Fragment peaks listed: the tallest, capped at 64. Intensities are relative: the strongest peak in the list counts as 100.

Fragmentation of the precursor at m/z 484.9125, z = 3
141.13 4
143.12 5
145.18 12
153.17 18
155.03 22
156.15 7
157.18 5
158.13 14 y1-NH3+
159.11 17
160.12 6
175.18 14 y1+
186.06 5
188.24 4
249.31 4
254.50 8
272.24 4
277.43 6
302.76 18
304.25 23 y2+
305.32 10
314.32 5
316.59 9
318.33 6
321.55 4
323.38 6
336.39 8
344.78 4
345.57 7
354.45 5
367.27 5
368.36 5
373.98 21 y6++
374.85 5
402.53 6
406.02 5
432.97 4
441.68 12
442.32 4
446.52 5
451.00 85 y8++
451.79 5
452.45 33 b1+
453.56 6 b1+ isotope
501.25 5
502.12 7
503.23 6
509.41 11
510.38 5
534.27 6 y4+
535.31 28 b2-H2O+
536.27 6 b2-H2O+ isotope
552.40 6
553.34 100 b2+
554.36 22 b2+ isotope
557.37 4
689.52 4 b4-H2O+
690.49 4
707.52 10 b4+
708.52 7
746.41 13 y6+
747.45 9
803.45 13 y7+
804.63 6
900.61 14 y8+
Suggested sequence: (itraq8)-FTPGPDTEER
How sure: 99%
Error: -2.9 ppm | Explained intensity: 55% | Backbone bonds with an ion: 7 of 9 | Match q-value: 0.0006 | Source protein: Thiamine-triphosphatase (Thtpa, Q8CGV7) | Residues: 12-21 | Precursor neutral mass: 1451.716 Da

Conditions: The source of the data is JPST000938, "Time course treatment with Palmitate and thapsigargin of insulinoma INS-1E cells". Source organism: Rattus rattus. Conditions of this sample: material: INS-1E insulinoma cells; strain: INS-1E. Proteins were cut into peptides with trypsin. Fragmentation: CID; instrument: LTQ Orbitrap Velos. Expect fragment mass errors of up to 0.5 m/z.